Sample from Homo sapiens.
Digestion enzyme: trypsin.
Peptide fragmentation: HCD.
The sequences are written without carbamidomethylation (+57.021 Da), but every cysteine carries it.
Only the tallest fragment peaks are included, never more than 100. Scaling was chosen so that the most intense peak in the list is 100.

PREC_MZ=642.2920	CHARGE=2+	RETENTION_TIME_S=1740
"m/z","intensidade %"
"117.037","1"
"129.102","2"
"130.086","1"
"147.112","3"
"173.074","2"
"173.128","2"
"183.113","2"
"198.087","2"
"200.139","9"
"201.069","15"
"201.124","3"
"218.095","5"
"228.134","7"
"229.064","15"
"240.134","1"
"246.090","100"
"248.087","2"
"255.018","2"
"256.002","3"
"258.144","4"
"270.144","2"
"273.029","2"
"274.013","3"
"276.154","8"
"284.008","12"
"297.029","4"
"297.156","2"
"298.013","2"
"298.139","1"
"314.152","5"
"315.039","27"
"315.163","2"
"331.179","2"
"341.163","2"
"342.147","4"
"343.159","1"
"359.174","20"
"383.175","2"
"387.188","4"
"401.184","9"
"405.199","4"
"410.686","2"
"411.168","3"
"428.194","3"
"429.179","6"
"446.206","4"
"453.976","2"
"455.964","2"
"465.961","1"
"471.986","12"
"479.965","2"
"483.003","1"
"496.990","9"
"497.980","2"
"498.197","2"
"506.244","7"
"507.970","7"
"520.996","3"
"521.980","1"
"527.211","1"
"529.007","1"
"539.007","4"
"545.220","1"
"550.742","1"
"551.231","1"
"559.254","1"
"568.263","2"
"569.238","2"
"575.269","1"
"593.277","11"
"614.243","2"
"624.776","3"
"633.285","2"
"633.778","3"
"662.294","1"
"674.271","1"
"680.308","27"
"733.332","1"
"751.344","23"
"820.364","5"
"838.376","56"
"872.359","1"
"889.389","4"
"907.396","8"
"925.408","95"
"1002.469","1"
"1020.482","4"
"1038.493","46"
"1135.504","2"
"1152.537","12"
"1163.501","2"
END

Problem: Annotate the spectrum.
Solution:
* 147.112 = y1 +K
* 276.154 = y2 +E
* 405.199 = y3 +E
* 506.244 = y4 +T
* 593.277 = y5 +S
* 680.308 = y6 +S
* 751.344 = y7 +A
* 838.376 = y8 +S
* 925.408 = y9 +S
* 1038.493 = y10 +L
* 1152.537 = y11 +N
* 246.090 = b2 +MN
* 359.174 = b3 +L
* 446.206 = b4 +S
* 129.102 = y1-H2O
* 130.086 = y1-NH3
* 258.144 = y2-H2O
* 387.188 = y3-H2O
* 575.269 = y5-H2O
* 662.294 = y6-H2O
* 733.332 = y7-H2O
* 820.364 = y8-H2O
* 410.686 = y8-H2O^2
* 907.396 = y9-H2O
* 1020.482 = y10-H2O
* 1135.504 = y11-NH3
* 568.263 = y11-NH3^2
* 229.064 = b2-NH3
* 341.163 = b3-H2O
* 342.147 = b3-NH3
* 428.194 = b4-H2O
* 429.179 = b4-NH3
* 218.095 = a2
* 331.179 = a3
* 633.285 = precursor-H2O^2
* 633.778 = precursor-NH3^2
* 173.128 = int LS-CO
* 183.113 = int LS-H2O
* 200.139 = int NL-CO
* 201.124 = int LS
* 228.134 = int NL
* 297.156 = int NLS-H2O
* 315.163 = int NLS

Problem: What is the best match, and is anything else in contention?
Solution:
  MNLSSASSTEEK | near certain, 99%

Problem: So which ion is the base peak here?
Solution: m/z 246.090, ion b2, the first 2 residues (MN), charge 1+.